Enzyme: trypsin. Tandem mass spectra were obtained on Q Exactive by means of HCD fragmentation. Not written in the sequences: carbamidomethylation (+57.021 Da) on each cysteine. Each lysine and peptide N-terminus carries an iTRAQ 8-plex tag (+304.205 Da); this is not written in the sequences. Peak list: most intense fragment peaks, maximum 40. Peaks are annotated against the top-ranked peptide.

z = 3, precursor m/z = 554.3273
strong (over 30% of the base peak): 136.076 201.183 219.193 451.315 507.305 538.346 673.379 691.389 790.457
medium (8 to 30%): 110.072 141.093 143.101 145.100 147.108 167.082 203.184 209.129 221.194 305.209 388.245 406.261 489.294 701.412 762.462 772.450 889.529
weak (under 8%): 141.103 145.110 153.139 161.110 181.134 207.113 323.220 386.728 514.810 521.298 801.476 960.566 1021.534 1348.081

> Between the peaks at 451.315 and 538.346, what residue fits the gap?
gap=87.031; residue=serine (S); residue mass=87.032

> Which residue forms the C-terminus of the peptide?
K = lysine.

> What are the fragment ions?
451.315: y1 +K, 538.346: y2 +S, 701.412: y3 +Y, 772.450: y4 +A, 386.728: y4^2, 406.261: b1 +T, 507.305: b2 +T, 691.389: b4 +PS, 790.457: b5 +V, 889.529: b6 +V, 960.566: b7 +A, 489.294: b2-H2O, 673.379: b4-H2O, 762.462: a5, 136.076: Imm-Y, 305.209: cleaved tag

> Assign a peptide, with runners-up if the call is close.
TTPSVVAYSK
Confidence: 99%

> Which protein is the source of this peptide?
Uncharacterized protein (PCOR1329_LOCUS51729, A0ABN9UVS5, Prorocentrum cordatum), residues 663 to 672 (other genes whose proteins hold it: 3).

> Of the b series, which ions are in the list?
b1, b2, b4, b5, b6 and b7.

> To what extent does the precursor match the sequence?
The m/z should be 554.3292 in theory, so the error is -3.4 ppm.